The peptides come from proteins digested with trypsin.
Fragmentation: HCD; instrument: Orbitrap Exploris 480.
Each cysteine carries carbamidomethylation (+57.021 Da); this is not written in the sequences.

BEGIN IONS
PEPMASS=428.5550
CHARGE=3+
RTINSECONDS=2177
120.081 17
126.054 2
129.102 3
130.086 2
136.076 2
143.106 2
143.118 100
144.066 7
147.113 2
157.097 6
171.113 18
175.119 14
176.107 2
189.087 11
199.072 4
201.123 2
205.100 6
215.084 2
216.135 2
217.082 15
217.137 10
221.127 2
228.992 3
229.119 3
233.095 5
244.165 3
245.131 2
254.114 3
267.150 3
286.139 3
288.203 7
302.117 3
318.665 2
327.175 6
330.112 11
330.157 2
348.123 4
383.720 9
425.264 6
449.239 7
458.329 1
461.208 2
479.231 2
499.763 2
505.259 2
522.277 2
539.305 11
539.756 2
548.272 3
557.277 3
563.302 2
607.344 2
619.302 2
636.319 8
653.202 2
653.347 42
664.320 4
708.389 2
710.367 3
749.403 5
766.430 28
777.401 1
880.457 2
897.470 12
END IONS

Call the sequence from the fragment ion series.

The precursor is at m/z 428.5550, its charge is 3+, and its neutral mass is 1282.643 Da.

y ladder, starting at 19.018 for water plus a proton, read from the C-terminus:
y1 175.119: +156.101 = R
y2 288.203: +113.084 = L/I
y3 425.264: +137.061 = H
y4 539.305: +114.041 = N
y5 653.347: +114.042 = N
y6 766.430: +113.083 = L/I
y7 897.470: +131.040 = M
MH+ minus the last y ion: 386.18 = residues not identified by this step

From the N-terminus, the b series, with one proton (1.007) as its origin:
b2 171.113: +170.106 = a gap that fits A + V, or G + L/I (order open)
b3 286.139: +115.026 = D

b 286.139 plus y 897.470 differs from the neutral mass plus two protons by 101.05 = T

Putting the steps together: [170.106]DTMLNNHLR. This is not a full sequence. L stands for leucine or isoleucine, which have the same mass.

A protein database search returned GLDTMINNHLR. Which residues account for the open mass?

GL accounts for the 170.106 gap (calc. 170.106).
Calculated mass 1282.645 Da; observed 1282.643 Da.

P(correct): 99%
Assigned peaks: 143.118 -> a2, 171.113 -> b2, 175.119 -> y1, 189.087 -> int(DT-28), 199.072 -> int(DT-18), 201.123 -> int(LD-28), 205.100 -> int(TM-28), 215.084 -> int(TM-18), 217.082 -> int(DT), 217.137 -> int(MI-28), 229.119 -> int(LD), 233.095 -> int(TM), 245.131 -> int(MI), 286.139 -> b3, 288.203 -> y2, 318.665 -> y5-17(2+), 327.175 -> y5(2+), 330.112 -> int(DTM-18), 348.123 -> int(DTM), 383.720 -> y6(2+), 425.264 -> y3, 449.239 -> y7(2+), 461.208 -> int(LDTM), 499.763 -> y8(2+), 522.277 -> y4-17, 539.305 -> y4, 548.272 -> y9-18(2+), 557.277 -> y9(2+), 636.319 -> y5-17, 653.347 -> y5, 749.403 -> y6-17, 766.430 -> y6, 897.470 -> y7